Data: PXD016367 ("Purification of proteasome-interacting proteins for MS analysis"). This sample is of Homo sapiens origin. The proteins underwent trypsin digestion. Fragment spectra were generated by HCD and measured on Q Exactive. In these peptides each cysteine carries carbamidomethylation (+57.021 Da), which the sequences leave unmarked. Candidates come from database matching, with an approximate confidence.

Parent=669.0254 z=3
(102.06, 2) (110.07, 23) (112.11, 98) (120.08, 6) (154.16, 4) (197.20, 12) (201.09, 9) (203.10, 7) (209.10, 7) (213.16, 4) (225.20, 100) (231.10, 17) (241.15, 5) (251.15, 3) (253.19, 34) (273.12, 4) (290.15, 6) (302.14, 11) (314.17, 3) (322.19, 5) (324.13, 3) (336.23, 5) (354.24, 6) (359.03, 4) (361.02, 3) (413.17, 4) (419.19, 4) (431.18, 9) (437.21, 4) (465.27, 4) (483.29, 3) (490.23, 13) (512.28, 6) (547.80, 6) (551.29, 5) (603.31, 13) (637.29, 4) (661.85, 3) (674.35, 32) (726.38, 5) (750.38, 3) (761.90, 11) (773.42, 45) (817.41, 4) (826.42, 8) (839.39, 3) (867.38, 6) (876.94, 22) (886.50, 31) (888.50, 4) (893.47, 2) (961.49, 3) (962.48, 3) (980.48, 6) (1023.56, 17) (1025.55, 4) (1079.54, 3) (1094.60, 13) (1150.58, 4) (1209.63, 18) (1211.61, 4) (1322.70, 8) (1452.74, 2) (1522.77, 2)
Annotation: y2 +RD (290.15), y3 +E (419.19), y4 +A (490.23), y5 +L (603.31), y6 +A (674.35), y7 +V (773.42), y8 +L (886.50), y9 +H (1023.56), y9²⁺ (512.28), y10 +A (1094.60), y10²⁺ (547.80), y11 +D (1209.63), y12 +I (1322.70), y12²⁺ (661.85), y13²⁺ +E (726.38), y14 +A (1522.77), y14²⁺ (761.90), y15²⁺ +E (826.42), y16²⁺ +T (876.94), b2 +(+26)-IL (253.19), b3 +T (354.24), b4 +E (483.29), y2-NH3 (273.12), y15-H2O²⁺ (817.41), b3-H2O (336.23), b4-H2O (465.27), b8-H2O (893.47), b10-H2O²⁺ (551.29), a1 (112.11), a2 (225.20), internal-EA (201.09), internal-TE-CO (203.10), internal-AH (209.10), internal-LV (213.16), internal-TE (231.10), internal-HL (251.15), internal-TEA (302.14), internal-AEI (314.17), internal-AHL (322.19), internal-DAH (324.13), internal-TEAE (431.18), internal-IDAH (437.21), imm. E (102.06), imm. H (110.07)
Ranking: {"(+26)-ILTEAEIDAHLVALAERD": "likely"}